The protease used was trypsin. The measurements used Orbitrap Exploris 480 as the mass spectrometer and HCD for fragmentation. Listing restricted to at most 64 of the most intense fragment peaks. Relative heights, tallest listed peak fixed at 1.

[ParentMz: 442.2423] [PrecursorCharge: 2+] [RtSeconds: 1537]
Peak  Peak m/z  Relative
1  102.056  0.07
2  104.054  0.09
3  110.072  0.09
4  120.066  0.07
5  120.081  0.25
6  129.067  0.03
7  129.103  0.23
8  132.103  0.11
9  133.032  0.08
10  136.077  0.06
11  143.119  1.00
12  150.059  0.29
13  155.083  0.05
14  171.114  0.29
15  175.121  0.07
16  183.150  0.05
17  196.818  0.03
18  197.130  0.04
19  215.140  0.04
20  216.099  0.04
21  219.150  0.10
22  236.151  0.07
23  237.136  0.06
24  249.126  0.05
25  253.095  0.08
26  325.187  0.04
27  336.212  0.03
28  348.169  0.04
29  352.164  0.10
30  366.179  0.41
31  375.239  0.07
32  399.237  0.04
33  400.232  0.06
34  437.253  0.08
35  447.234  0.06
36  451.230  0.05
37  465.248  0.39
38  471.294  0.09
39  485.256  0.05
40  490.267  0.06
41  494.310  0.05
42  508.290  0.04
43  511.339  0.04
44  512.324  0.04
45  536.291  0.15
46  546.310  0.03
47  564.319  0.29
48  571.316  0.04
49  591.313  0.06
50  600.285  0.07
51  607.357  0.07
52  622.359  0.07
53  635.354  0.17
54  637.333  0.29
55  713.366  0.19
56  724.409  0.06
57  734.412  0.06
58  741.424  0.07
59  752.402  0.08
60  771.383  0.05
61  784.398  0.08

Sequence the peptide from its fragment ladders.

Precursor record: m/z 442.2423 | charge 2+ | neutral mass 882.470 Da.

Start at 19.018 (water plus a proton) and follow the y series from the C-terminus:
y1 150.059: +131.041 = M
y2 249.126: +99.067 = V
y4 485.256: +236.130 = a mass that would fit H + V
y5 600.285: +115.029 = D
y6 713.366: +113.081 = L/I
The gap from the last y ion to the whole peptide (MH+) is 170.11, which corresponds to a mass that would fit A + V, or G + L/I

b ladder as read from the N-terminus, with a proton (1.007) as the base:
b2 171.114: +170.107 = a mass that would fit A + V, or G + L/I
b ion 536.291: +365.177 = a gap, not read here
b ion 635.354: +99.063 = V
b ion 734.412: +99.058 = V
Between the last b ion and the whole peptide (MH+ - H2O): 131.05 = M

Between the cleavages of b 536.291 and y 485.256, by the precursor mass: 137.06 = H

What the steps support is <170.107>LDHVVM; they leave the rest open. Any L could be I.

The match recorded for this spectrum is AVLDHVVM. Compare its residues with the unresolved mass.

170.107: AV, 170.106 by calculation
The peptide's calculated mass is 882.463 Da.

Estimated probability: 0.99
Ions assigned:
  104.05 imm(M)
  110.07 imm(H)
  143.12 a2
  150.06 y1
  171.11 b2
  249.13 y2
  352.16 internal DHV
  366.18 internal LDH
  451.23 internal DHVV
  465.25 internal VLDH
  485.26 y4
  508.29 a5
  536.29 b5
  600.29 y5
  607.36 a6
  635.35 b6
  713.37 y6
  734.41 b7